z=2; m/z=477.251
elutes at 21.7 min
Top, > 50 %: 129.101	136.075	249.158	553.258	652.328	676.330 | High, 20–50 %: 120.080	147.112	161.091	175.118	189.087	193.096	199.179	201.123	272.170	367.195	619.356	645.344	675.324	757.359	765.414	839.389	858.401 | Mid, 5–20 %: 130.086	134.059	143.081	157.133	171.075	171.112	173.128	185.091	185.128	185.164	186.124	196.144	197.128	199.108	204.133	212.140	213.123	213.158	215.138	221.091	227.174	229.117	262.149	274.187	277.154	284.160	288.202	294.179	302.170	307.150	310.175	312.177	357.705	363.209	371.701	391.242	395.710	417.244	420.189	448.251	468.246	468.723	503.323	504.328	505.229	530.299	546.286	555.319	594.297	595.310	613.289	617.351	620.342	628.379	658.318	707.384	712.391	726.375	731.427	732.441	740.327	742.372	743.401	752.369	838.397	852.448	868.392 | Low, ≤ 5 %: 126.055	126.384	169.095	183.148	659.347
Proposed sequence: TSIVGEYGK
Confidence: very strong, 99%
Mods: none; Calculated mass: 952.4866 Da; Share of listed intensity explained: 32%; Bond coverage: 7 of 8; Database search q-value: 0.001; Protein match: Short/branched chain specific acyl-CoA dehydrogenase, mitochondrial (acdh-2, H2KYU0); Residues: 252-260; Organism: Caenorhabditis elegans; Observed mass: 952.487 Da
Peak labels: y1-H2O at 129.101; y1-NH3 at 130.086; imm(Y) at 136.075; y1 at 147.112; a2 at 161.091; b2-H2O at 171.075; y2-H2O at 186.124; b2 at 189.087; y2 at 204.133; b3-H2O at 284.160; b3 at 302.170; y3 at 367.195; p-H2O++ at 468.246; y5 at 553.258; y6 at 652.328; y7 at 765.414; y8 at 852.448

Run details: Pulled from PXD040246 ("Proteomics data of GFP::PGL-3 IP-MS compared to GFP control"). The sample analysed here came from Caenorhabditis elegans. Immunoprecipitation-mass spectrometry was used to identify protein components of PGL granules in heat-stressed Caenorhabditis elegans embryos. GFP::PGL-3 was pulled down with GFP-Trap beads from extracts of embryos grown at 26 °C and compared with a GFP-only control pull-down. Sample conditions: material: embryos; treatment: heat stress (26 °C); extract: GFP-Trap immunoprecipitation. The sample was digested using trypsin. Instrument: Orbitrap Exploris 480, HCD.